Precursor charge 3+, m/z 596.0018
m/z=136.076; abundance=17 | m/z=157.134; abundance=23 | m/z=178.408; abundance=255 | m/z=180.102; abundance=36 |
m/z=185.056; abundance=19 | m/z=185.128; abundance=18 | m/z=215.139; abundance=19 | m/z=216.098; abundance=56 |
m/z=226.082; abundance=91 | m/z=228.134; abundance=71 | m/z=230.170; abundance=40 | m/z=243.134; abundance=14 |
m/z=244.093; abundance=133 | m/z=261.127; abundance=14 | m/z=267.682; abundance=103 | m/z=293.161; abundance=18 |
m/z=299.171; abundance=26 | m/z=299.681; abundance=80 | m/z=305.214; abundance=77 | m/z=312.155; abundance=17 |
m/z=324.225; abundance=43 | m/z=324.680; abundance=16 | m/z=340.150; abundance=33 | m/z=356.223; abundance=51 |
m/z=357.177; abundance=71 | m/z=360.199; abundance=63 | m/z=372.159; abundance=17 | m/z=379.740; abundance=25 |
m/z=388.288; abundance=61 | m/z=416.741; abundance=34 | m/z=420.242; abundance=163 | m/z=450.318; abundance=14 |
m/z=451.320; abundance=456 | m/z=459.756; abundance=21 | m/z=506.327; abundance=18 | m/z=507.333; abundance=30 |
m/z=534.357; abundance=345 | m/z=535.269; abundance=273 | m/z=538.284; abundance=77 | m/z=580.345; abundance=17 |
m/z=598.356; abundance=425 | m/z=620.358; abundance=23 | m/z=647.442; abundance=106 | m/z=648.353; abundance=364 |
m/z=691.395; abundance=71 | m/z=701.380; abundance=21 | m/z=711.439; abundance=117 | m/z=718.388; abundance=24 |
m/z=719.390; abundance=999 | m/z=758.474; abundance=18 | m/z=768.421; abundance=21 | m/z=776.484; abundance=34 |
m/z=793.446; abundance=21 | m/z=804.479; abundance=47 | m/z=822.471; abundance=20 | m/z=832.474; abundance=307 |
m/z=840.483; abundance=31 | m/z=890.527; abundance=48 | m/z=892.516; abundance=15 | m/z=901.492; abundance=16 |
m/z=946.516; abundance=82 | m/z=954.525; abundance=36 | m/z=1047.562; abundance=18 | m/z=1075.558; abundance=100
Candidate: (tmtpro)-N(deam)DIAINELM(ox)K(tmtpro)
Estimated confidence: 99%
Next best: none found
PTMs: a TMTpro tag on the N-terminus, deamidation on N1, oxidation on M9 and a TMTpro tag on K10 | Monoisotopic mass: 1784.9839 Da | Precursor error: -0.2 ppm | Share of listed intensity explained: 84% | Bonds covered: 9 of 9 | From protein: 26S proteasome non-ATPase regulatory subunit 7 (PSMD7, P51665) | Location: 104-113 | Neutral mass: 1784.984 Da | Residues the ladder does not order: none
Peaks accounted for:
157.13  internal-IA-28
185.13  internal-IA
215.14  internal-EL-28
216.10  internal-NE-28
226.08  internal-NE-18
228.13  internal-IN
243.13  internal-EL
244.09  internal-NE
261.13  internal-LM(ox)
267.68  y2-64^2
299.17  internal-AIN
299.68  y2^2
305.21  whole tag
324.23  y3-64^2
356.22  y3^2
357.18  internal-INE
420.24  b1
451.32  y1
534.36  y2-64
535.27  b2
580.35  y2-18
598.36  y2
620.36  a3
647.44  y3-64
648.35  b3
691.40  a4
701.38  b4-18
711.44  y3
719.39  b4
776.48  y4-64
804.48  a5
822.47  y4-18
832.47  b5
840.48  y4
890.53  y5-64
946.52  b6
954.53  y5
1047.56  a7
1075.56  b7

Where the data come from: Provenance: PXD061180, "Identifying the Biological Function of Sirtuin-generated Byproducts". The sample originates from Homo sapiens. Conditions of this sample: strain: HCT116; material: cell lysate; extract: soluble fraction after 48-58 °C heat gradient; multiplexed treatments: water control, O-acetyl-ADP-ribose, ADP-ribose, nicotinamide, NAD, AMP (1 mM each). For digestion, trypsin was used. Spectra were acquired by HCD fragmentation; the instrument was Orbitrap Fusion Lumos.